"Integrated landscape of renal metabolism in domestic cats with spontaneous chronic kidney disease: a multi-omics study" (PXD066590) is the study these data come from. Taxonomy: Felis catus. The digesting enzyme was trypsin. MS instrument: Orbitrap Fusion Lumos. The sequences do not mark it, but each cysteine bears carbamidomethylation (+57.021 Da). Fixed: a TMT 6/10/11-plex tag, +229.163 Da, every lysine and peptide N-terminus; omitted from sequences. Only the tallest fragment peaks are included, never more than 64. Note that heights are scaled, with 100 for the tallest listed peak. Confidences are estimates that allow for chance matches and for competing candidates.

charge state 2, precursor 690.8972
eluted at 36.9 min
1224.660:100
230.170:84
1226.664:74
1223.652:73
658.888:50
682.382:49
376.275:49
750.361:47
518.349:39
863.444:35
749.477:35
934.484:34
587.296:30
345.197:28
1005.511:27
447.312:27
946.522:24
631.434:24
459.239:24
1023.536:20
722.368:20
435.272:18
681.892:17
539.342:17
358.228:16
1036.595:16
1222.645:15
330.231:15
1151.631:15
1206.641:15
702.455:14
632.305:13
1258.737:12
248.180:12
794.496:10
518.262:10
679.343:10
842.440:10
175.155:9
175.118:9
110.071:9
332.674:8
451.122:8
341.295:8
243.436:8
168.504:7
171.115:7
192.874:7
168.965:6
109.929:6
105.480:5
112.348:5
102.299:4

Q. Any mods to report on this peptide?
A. None.

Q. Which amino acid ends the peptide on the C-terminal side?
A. Lysine (K).

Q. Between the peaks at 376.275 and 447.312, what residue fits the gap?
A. The spacing of 71.037 matches alanine (A), whose residue mass is 71.037.

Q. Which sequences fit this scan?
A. DNQYLAAK (very high, 99%)

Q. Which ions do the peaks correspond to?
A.
- intact tag, 230.170
- b1, 345.197
- y1, 376.275
- y2, 447.312
- b2, 459.239
- y3, 518.349
- b3, 587.296
- y4, 631.434
- prec-18(2+), 681.892
- prec-17(2+), 682.382
- a4, 722.368
- b4, 750.361
- y5, 794.496
- b5, 863.444
- b6, 934.484
- b7, 1005.511
- y7, 1036.595

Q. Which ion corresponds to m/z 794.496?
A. It is y5 at m/z 794.496: the last 5 residues (YLAAK), charge 1+.

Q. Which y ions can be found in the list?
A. y1, y2, y3, y4, y5 and y7.